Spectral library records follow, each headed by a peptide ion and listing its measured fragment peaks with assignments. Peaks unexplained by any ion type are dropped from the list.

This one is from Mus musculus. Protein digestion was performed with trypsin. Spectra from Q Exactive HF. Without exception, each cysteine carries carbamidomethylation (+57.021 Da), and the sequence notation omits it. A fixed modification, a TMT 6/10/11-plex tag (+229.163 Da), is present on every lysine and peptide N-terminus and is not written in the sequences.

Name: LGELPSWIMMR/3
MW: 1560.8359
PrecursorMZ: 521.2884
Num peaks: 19
158.093 8 y1-NH3+
159.092 38 immonium W
175.119 24 y1+
230.171 49 cleaved tag
274.119 11 int SW
289.133 11 y2-NH3+
315.260 9 a1+
343.255 21 b1+
400.276 26 b2+
420.174 7 y3-NH3+
437.201 21 y3+
501.324 38 a3+
529.319 100 b3+
550.285 21 y4+
614.407 11 a4+
642.405 33 b4+
736.365 12 y5+
823.395 20 y6+
920.451 7 y7+
Reliability: 99%

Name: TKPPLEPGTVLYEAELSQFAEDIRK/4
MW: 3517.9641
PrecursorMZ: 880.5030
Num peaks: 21
120.081 32 immonium F
136.076 26 immonium Y
230.171 100 cleaved tag
256.129 18 int PGT
323.234 27 y3++
331.218 18 b1+
344.742 16 b2++
376.276 52 y1+
498.337 27 b5++
562.859 67 b6++
639.896 17 b8++
645.462 42 y3+
681.415 23 b9-H2O++
688.477 33 b2+
690.420 31 b9++
739.954 21 b10++
796.497 22 b11++
818.451 22 y12++
964.501 26 y14++
1124.711 30 b6+
1322.728 17 y9+
Reliability: 99%